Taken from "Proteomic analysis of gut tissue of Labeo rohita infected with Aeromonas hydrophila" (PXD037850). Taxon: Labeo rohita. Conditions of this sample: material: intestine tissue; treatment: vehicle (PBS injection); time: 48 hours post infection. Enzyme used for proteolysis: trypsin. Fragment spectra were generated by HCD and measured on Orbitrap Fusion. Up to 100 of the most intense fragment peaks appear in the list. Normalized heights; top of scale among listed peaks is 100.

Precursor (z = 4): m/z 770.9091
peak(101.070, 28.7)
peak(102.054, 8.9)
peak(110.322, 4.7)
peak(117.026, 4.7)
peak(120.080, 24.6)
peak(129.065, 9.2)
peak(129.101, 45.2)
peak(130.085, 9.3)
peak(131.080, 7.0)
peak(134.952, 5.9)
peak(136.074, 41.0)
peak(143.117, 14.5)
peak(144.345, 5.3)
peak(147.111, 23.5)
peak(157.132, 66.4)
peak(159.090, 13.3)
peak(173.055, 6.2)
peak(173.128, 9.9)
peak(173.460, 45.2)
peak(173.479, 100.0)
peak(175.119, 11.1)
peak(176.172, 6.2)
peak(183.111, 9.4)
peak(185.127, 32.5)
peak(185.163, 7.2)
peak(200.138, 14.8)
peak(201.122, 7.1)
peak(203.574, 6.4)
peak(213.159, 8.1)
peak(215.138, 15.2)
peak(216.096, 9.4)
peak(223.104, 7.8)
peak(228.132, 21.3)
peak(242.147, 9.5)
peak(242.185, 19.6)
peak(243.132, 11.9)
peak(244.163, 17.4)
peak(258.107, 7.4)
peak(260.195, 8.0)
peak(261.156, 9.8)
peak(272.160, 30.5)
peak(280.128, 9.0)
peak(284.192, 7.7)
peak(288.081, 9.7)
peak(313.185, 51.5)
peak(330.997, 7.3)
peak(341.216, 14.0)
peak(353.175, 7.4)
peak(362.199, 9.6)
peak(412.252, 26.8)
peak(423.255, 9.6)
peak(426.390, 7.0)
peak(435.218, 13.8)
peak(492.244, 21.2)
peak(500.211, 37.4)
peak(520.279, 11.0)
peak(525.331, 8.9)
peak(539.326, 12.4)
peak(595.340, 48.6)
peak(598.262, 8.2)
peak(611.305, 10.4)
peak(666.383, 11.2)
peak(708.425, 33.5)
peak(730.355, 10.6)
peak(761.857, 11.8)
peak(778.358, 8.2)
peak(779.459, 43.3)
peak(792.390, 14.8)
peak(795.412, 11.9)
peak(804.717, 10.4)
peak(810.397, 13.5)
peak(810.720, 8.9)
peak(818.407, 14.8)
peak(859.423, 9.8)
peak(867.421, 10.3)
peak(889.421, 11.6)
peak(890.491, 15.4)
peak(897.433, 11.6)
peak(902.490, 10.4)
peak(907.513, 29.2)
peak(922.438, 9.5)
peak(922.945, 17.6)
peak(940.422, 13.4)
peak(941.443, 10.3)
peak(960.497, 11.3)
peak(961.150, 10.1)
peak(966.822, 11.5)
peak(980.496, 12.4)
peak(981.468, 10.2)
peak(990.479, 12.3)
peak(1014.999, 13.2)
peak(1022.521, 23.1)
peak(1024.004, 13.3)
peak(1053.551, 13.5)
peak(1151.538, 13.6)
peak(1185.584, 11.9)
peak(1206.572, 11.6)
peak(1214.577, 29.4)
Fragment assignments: 157.132 is a2; 313.185 is b3; 595.340 is y5; 129.101 is y1-H2O; 779.459 is y7; 136.074 is immonium Y; 708.425 is y6; 185.127 is b2; 1214.577 is y21²⁺; 907.513 is y8; 101.070 is immonium Q; 412.252 is b4; 147.111 is y1; 242.185 is y2-H2O; 890.491 is y8-NH3; 341.216 is int(IQV); 1014.999 is b18-NH3²⁺; 423.255 is y3; 130.085 is y1-NH3; 102.054 is immonium E; 525.331 is b5; 260.195 is y2
Best hit: AIQVIKPPSMLQEHEEQSQQAITAYLK
Certainty: fairly high, 90%
Mods: none
Elemental formula: C136H222N36O43S
Theoretical neutral mass: 3079.6012 Da
Precursor error: +2.0 ppm
Intensity explained: 38%
Cleavages seen: 12 of 26
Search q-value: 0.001
Protein match: Eukaryotic translation initiation factor 3 subunit A (EIF3A, A0ABQ8M4C6)
Protein's organism: Labeo rohita